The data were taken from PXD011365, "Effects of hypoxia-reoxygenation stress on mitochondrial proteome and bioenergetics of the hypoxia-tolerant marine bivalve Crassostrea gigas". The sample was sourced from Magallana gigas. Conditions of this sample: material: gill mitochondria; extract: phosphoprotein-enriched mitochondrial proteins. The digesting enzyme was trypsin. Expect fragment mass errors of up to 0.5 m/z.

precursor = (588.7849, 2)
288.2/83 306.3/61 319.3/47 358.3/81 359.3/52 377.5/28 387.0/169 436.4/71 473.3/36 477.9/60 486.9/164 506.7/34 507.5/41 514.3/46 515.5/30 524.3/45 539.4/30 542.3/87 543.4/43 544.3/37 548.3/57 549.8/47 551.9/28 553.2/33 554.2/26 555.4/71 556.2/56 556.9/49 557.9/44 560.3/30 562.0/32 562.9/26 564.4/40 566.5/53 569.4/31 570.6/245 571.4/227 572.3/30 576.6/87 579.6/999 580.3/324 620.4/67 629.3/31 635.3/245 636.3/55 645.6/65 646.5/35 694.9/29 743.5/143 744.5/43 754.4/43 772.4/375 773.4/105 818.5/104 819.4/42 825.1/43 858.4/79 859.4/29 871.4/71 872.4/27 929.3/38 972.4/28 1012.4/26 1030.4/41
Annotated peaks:
319.3  y3 +ATK
548.3  y5 +ND
635.3  y6 +S
772.4  y7 +H
387.0  y7 2+
871.4  y8 +V
972.4  y9 +T
486.9  y9 2+
542.3  b5
629.3  b6 +S
743.5  b7 +N
858.4  b8 +D
929.3  b9 +A
1030.4  b10 +T
754.4  y7-H2O
288.2  b3-H2O
524.3  b5-H2O
1012.4  b10-H2O
514.3  a5
579.6  precursor-H2O 2+
636.3  y6 13C
744.5  b7 13C
773.4  y7 13C
859.4  b8 13C
872.4  y8 13C
Peptide: GFTVHSNDATK
Match probability: 99%
Elemental formula: C50H77N15O18
Calculated monoisotopic mass: 1175.5571 Da
Residues the ladder does not order: G1-F2